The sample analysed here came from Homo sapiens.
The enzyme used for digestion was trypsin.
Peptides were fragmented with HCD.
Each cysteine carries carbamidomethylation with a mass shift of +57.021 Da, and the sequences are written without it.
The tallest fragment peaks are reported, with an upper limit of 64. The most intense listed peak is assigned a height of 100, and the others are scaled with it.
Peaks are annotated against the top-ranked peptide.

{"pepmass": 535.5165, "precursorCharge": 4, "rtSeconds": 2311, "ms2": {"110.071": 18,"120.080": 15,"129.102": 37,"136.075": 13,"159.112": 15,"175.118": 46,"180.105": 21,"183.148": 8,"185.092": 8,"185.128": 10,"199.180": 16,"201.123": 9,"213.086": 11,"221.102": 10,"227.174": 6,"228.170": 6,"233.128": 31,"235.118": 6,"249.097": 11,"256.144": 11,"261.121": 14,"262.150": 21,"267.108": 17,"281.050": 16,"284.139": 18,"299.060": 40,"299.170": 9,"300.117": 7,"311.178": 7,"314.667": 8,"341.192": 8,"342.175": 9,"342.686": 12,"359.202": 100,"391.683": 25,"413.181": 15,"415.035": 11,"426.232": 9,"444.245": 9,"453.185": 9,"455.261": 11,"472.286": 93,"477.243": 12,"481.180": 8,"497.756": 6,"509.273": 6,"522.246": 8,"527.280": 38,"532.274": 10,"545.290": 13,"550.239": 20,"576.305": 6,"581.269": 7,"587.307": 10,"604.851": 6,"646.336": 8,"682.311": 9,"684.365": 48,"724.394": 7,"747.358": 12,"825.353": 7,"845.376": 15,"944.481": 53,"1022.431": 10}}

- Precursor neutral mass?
  2138.037 Da [(m/z − 1.00728) × 4].

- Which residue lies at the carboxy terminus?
  The residue is arginine (R).

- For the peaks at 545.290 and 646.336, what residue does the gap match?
  A gap of 101.046 fits threonine (T), residue mass 101.048.

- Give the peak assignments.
  y1 +R 175.118, y2 +S 262.150, y3 +P 359.202, y3^2 180.105, y4 +L 472.286, y5 +D 587.307, y6 +P 684.365, y6^2 342.686, y8 +PY 944.481, y12^2 747.358, b2 +KV 228.170, b4 +TN(+0.98) 444.245, b5 +T 545.290, b6 +T 646.336, y3-H2O 341.192, y3-NH3 342.175, y4-NH3 455.261, b4-H2O 426.232, b5-H2O 527.280, b6-H2O^2 314.667, PS internal 185.092, VT internal 201.123, PD internal 213.086, PY-CO internal 233.128, HP internal 235.118, EH-H2O internal 249.097, PW-CO internal 256.144, PY internal 261.121, EH internal 267.108, PW internal 284.139, PWE internal 413.181, WEH internal 453.185, PWEH internal 550.239, imm H 110.071, imm Y 136.075

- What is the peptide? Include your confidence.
  KVTN(+0.98)TTPWEHPYPDLPSR (high)